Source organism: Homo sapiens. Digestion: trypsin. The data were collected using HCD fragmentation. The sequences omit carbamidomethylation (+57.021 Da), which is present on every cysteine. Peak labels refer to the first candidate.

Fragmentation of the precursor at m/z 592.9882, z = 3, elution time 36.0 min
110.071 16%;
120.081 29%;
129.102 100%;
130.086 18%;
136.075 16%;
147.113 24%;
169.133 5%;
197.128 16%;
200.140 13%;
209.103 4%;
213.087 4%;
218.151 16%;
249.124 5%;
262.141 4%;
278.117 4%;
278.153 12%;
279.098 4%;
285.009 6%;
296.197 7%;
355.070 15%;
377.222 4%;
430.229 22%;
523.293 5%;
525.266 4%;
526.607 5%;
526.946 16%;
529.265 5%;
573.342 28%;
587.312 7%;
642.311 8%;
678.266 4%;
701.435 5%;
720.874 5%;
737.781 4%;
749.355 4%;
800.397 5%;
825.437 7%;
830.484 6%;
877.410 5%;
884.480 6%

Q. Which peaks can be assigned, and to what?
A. immonium H 110.071; immonium F 120.081; y(1)-H2O 129.102; y(1)-NH3 130.086; immonium Y 136.075; y(1) 147.113; int PV-CO 169.133; int PV 197.128; b(2) 200.140; int AH 209.103; y(2) 278.153; int PVV 296.197; y(3) 377.222; b(5) 523.293; y(13)+++ 526.607; y(5) 573.342; precursor-NH3+++ 587.312; y(6) 701.435; y(12)++ 720.874; b(7) 800.397; y(7) 830.484

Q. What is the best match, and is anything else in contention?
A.
1. KAHSVYNFEKPVVMK (confidence 99%)